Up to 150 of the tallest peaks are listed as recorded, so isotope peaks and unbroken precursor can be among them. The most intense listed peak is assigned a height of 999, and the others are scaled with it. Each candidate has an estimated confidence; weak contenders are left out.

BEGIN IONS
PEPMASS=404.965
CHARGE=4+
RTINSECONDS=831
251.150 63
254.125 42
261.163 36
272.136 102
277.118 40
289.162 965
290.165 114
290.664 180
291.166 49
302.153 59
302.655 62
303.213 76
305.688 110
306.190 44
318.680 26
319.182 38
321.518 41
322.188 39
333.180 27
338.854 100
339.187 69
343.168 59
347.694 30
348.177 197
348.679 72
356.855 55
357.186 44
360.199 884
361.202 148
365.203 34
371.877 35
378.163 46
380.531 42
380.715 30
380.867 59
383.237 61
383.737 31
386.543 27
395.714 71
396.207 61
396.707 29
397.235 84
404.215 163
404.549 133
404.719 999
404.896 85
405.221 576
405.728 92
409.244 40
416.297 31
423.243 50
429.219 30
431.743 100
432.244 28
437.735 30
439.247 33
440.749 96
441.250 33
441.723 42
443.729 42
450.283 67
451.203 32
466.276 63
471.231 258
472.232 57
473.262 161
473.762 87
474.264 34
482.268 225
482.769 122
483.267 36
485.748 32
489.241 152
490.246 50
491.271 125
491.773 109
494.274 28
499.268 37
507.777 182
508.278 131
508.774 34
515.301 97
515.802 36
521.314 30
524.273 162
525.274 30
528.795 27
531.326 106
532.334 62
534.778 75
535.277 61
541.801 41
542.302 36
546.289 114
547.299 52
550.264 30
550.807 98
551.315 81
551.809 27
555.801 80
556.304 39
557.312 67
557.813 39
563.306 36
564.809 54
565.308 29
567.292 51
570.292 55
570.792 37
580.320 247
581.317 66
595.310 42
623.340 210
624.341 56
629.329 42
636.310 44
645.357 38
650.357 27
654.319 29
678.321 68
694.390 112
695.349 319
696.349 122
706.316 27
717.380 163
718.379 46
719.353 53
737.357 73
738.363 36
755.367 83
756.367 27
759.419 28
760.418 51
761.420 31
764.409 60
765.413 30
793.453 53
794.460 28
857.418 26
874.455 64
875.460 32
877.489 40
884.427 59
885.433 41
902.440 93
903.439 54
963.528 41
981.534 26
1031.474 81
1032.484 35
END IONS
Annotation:
272.136 → y(3)-NH3
277.118 → internal-FE
289.162 → y(3)
290.165 → y(3) M+1
291.166 → y(3) M+2
343.168 → y(4)-NH3
347.694 → b(6)^2
360.199 → y(4)
361.202 → y(4) M+1
397.235 → b(7)^2
431.743 → b(8)-H2O^2
432.244 → b(8)-H2O^2 M+1
440.749 → b(8)^2
441.250 → b(8)^2 M+1
471.231 → y(5)-H2O
472.232 → y(5)-H2O M+1
482.268 → b(9)-H2O^2
482.769 → b(9)-H2O^2 M+1
483.267 → b(9)-H2O^2 M+2
489.241 → y(5)
490.246 → y(5) M+1
491.271 → b(9)^2
491.773 → b(9)^2 M+1
555.801 → b(10)-H2O^2
556.304 → b(10)-H2O^2 M+1
564.809 → b(10)^2
565.308 → b(10)^2 M+1
629.329 → b(11)^2
636.310 → y(6)
694.390 → b(6)
719.353 → y(7)-H2O
737.357 → y(7)
738.363 → y(7) M+1
793.453 → b(7)
794.460 → b(7) M+1
963.528 → b(9)-H2O
981.534 → b(9)
Peptide: LLSKDHVSTFEAGGR (high)
PTMs: none | Calculated mass: 1615.8318 Da | Explained intensity: 34% | Protein match: Fumarate hydratase class I (fumB, Q1D7K8) | Protein positions: 45-59 | Order not fixed by the main ion series: L1-H6, G13-R15

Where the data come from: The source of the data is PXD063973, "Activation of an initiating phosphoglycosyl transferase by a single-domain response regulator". Organism of origin: Myxococcus xanthus DK 1622. Sample conditions: strain: DK1622 background; material: cells. The digesting enzyme was trypsin. Recorded with HCD fragmentation (instrument: Orbitrap Exploris 480).